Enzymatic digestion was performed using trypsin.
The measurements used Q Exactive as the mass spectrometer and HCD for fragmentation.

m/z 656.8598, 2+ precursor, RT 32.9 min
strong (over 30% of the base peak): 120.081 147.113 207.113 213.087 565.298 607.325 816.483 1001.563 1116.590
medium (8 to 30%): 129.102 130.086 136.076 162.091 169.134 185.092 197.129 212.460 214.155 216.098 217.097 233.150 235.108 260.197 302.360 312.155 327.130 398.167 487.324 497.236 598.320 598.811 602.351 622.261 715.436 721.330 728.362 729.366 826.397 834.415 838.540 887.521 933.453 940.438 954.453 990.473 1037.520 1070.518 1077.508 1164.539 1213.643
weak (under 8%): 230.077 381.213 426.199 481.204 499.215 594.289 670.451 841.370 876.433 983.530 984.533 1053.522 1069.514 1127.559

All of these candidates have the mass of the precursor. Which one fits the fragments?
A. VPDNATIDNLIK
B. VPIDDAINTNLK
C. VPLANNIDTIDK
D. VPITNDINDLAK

A

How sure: 0.99
Peak identities: 129.102 = y1-H2O, 130.086 = y1-NH3, 147.113 = y1, 169.134 = a2, 185.092 = internal PD-CO, 197.129 = b2, 213.087 = internal PD, 230.077 = internal DN, 260.197 = y2, 312.155 = b3, 327.130 = internal PDN, 398.167 = internal PDNA, 426.199 = b4, 487.324 = y4, 497.236 = b5, 499.215 = internal PDNAT, 598.320 = y11-H2O++, 598.811 = y11-NH3++, 602.351 = y5, 607.325 = y11++, 715.436 = y6, 816.483 = y7, 826.397 = b8, 887.521 = y8, 940.438 = b9, 984.533 = y9-NH3, 1001.563 = y9, 1053.522 = b10, 1116.590 = y10, 1213.643 = y11